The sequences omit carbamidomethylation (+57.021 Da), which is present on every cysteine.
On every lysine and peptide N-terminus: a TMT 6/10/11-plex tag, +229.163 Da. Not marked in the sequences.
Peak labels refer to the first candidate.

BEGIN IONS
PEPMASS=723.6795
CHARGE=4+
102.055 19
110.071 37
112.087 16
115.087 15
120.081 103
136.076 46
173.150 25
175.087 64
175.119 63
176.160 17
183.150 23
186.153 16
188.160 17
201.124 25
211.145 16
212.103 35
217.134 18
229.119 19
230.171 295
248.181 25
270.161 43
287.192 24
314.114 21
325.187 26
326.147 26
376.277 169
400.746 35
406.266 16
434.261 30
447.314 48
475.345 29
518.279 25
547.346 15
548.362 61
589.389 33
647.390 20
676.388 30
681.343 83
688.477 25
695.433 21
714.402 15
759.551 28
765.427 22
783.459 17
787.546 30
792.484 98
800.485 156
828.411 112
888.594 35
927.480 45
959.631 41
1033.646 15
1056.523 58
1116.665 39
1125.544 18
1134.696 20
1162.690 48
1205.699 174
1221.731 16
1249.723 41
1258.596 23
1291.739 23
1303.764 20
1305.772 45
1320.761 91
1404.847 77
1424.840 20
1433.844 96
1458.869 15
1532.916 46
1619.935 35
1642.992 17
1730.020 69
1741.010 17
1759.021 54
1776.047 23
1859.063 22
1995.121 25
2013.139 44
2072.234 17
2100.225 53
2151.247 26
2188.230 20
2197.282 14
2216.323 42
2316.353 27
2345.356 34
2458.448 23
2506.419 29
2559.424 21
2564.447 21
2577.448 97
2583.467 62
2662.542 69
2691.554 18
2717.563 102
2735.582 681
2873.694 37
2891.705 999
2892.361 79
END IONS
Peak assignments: y1 +K (376.277) | y2 +A (447.314) | y3 +T (548.362) | y4 +F (695.433) | y5 +P (792.484) | y8 +PLN (1116.665) | y11 +VSR (1458.869) | y13 +AI (1642.992) | y14 +S (1730.020) | y15 +E (1859.063) | y16 +K (2216.323) | y17 +E (2345.356) | y18 +L (2458.448) | b1 +G (287.192) | b2 +F (434.261) | b3 +L (547.346) | b4 +E (676.388) | b5 +K (1033.646) | b6 +E (1162.690) | b7 +S (1249.723) | b8 +A (1320.761) | b9 +I (1433.844) | b10 +V (1532.916) | b11 +S (1619.935) | b12 +R (1776.047) | b15 +PLN (2100.225) | b16 +P (2197.282) | b12-17 (1759.021) | a2 (406.266) | a6 (1134.696) | a7 (1221.731) | a15 (2072.234) | prec (2891.705) | int(PLN) (325.187) | imm E (102.055) | imm R-17 (112.087) | imm F (120.081) | whole tag (230.171)
Candidate sequences:
1. GFLEKESAIVSRPLNPFTAK [high]
Modified residues: only the fixed ones | Chemical formula: C125[13C]12H222N29[15N]3O35 | Monoisotopic mass: 2890.6889 Da | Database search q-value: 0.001 | Precursor neutral mass: 2890.689 Da | Order taken from the database: P13-N15

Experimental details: Sample: Homo sapiens. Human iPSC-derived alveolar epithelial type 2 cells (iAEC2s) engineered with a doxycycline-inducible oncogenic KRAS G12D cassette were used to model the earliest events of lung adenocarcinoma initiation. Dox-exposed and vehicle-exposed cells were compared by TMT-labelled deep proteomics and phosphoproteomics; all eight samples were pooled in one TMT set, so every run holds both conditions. Conditions of this sample: strain: iPSC line with NKX2-1 GFP and SFTPC tdTomato reporters; material: iPSC-derived alveolar epithelial type 2 cells; genotype: doxycycline-inducible KRAS G12D in AAVS1; extract: whole proteome; tmt mix: doxycycline vs vehicle. Peptides were produced with trypsin as the protease. Acquired on Q Exactive HF-X. The peak lists were processed by MaxQuant, which moves fragments of known charge to their 1+ m/z.